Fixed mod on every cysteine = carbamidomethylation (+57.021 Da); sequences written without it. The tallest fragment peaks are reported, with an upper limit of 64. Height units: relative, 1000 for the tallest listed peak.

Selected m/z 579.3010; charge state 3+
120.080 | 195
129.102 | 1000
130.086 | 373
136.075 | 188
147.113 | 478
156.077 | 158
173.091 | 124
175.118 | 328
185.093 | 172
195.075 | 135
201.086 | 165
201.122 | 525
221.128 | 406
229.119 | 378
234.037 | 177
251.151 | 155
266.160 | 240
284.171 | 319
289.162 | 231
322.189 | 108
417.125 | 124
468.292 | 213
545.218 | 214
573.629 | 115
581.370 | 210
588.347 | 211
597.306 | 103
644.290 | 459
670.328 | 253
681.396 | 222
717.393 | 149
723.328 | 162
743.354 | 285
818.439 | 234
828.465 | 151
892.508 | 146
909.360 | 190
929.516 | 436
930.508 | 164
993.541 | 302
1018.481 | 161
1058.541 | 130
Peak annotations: 129.102 y1-H2O | 130.086 y1-NH3 | 147.113 y1 | 266.160 y2-H2O | 284.171 y2 | 322.189 internal-HLA | 417.125 internal-GEDD | 468.292 y4 | 545.218 b5 | 573.629 prec-NH3³⁺ | 581.370 y5 | 644.290 b6 | 670.328 b13²⁺ | 743.354 b7 | 892.508 y8 | 993.541 y9 | 1018.481 b10
Match: KGEDDVVTSSHLAIHK
Reliability: 0.99
Chemical formula: C74H122N22O26
Precursor error: -5.1 ppm
Intensity explained: 48%
Bond coverage: 10 of 15
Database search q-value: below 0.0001

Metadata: Sample organism: Rattus norvegicus. The protease used was trypsin. Instrument = Q Exactive.